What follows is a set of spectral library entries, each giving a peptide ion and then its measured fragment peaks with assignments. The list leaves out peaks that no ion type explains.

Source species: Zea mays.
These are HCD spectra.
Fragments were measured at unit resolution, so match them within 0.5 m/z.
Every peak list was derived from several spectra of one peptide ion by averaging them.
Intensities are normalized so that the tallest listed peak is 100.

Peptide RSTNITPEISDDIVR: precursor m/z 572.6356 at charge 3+
175.1; 18% y1
328.2; 8% b3-NH3
337.3; 23% b6++
387.3; 23% y3
431.2; 8% a4
459.3; 68% b4
460.3; 14% b4 iso1
502.4; 32% y4
513.5; 7% y9-H2O++
522.5; 34% y9++
544.4; 41% a5
564.0; 8% y10-H2O++
617.4; 15% y5
618.4; 6% y5 iso1
629.4; 27% y11++
655.5; 16% b6-H2O
673.5; 48% b6
674.5; 14% b6 iso1
704.5; 68% y6
705.4; 20% y6 iso1
817.6; 55% y7
818.6; 19% y7 iso1
899.6; 33% b8
900.5; 18% b8 iso1
946.6; 21% y8
947.6; 7% y8 iso1
1043.6; 100% y9
1044.6; 48% y9 iso1
Match probability: 99%

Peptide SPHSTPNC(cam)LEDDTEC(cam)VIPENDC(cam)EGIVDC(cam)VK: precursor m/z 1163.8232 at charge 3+
147.1; 7% y1
406.3; 7% y3
510.3; 8% b5
521.3; 16% y4
620.4; 16% y5
677.4; 6% b12++
719.4; 8% y12++
768.1; 73% y13++
790.6; 21% y7
792.5; 13% b14++
824.6; 9% y14++
863.6; 17% b15-H2O++
872.7; 13% b15++
913.0; 10% b16-H2O++
921.8; 6% b16++
994.5; 9% b9
1079.5; 15% y9
1080.7; 9% y9 iso1
1123.5; 11% b10
1194.7; 9% y10
1238.6; 7% b11
1308.7; 10% y11
1309.6; 8% y11 iso1
1437.7; 6% y12
1534.8; 100% y13
1535.8; 69% y13 iso1
1647.9; 9% y14
Match probability: 99%